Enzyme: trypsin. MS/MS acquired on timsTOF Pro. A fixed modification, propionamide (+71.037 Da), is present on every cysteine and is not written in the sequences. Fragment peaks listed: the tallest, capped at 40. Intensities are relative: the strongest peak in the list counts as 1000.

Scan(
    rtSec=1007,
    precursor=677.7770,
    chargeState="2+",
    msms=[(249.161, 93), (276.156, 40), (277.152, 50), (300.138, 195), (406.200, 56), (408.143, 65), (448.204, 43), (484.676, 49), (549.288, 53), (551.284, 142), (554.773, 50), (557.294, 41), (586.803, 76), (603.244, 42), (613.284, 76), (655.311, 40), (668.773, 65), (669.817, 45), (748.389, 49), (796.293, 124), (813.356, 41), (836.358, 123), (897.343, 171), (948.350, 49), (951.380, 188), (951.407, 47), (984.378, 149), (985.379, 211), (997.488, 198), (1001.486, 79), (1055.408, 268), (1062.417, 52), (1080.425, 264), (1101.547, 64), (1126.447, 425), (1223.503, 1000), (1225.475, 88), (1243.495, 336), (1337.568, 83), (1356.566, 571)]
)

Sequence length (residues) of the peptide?
12 residues long.

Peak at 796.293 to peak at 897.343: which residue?
The difference is 101.050, which corresponds to threonine (T), residue mass 101.048.

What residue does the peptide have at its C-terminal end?
Lysine, K.

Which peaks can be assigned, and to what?
y2 at 276.156; b3 at 300.138; y4 at 448.204; y11-H2O 2+ at 603.244; prec-H2O 2+ at 668.773; y6 at 796.293; y7 at 897.343; y8 at 984.378; y9 at 1055.408; y10 at 1126.447; y11 at 1223.503

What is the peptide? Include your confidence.
MPAASTCCGDEK (confidence 0.99)

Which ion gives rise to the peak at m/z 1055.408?
Ion: y9. m/z: 1055.408. Corresponds to the last 9 residues (ASTCCGDEK), charge 1+.

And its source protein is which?
Protein transport protein Sec16A (SEC16A, O15027), residues 1686 to 1697.

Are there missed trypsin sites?
No.

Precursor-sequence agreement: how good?
The error is +2.3 ppm relative to the theoretical m/z of 677.7754.